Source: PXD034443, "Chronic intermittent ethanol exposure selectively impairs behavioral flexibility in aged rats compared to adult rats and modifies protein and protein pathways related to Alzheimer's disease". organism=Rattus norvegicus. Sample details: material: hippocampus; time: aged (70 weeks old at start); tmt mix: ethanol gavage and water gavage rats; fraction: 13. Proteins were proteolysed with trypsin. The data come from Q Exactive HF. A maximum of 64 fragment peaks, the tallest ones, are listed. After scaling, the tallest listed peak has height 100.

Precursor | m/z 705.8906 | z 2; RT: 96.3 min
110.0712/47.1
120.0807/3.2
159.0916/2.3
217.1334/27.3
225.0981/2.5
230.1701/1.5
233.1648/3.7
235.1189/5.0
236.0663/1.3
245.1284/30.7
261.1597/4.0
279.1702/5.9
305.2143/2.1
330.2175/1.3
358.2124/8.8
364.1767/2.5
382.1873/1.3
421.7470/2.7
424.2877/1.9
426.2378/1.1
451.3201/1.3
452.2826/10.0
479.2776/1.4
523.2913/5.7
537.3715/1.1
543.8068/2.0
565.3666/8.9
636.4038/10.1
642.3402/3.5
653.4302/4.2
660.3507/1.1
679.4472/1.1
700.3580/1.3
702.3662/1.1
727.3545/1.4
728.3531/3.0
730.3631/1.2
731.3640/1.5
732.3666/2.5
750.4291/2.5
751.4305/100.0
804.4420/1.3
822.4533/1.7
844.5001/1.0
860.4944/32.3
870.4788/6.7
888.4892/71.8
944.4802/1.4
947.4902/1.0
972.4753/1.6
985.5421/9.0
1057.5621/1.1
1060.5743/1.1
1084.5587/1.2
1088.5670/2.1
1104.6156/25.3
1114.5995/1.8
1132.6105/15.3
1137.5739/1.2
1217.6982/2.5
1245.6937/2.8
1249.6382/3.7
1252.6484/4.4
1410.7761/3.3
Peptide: (+304.21)-FLADHPFLF
Estimated confidence: 0.99
Calculated monoisotopic mass: 1409.7668 Da | Mass error: -0.1 ppm | Share of listed intensity explained: 87% | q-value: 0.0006 | From protein: Serpin B6 (Serpinb6a, A0ABK0LM84) | Neutral mass: 1409.767 Da | Residues the ladder does not order: none
Explained peaks: 110.0712 imm H | 120.0807 imm F | 217.1334 internal-PF-CO | 235.1189 internal-HP | 245.1284 internal-PF | 261.1597 y2-H2O | 279.1702 y2 | 305.2143 tag ion | 358.2124 internal-PFL | 382.1873 internal-HPF | 424.2877 a1 | 426.2378 y3 | 452.2826 b1 | 523.2913 y4 | 537.3715 a2 | 565.3666 b2 | 636.4038 b3 | 660.3507 y5 | 751.4305 b4 | 860.4944 a5 | 870.4788 b5-H2O | 888.4892 b5 | 985.5421 b6 | 1104.6156 a7 | 1114.5995 b7-H2O | 1132.6105 b7 | 1217.6982 a8 | 1245.6937 b8 | 1410.7761 p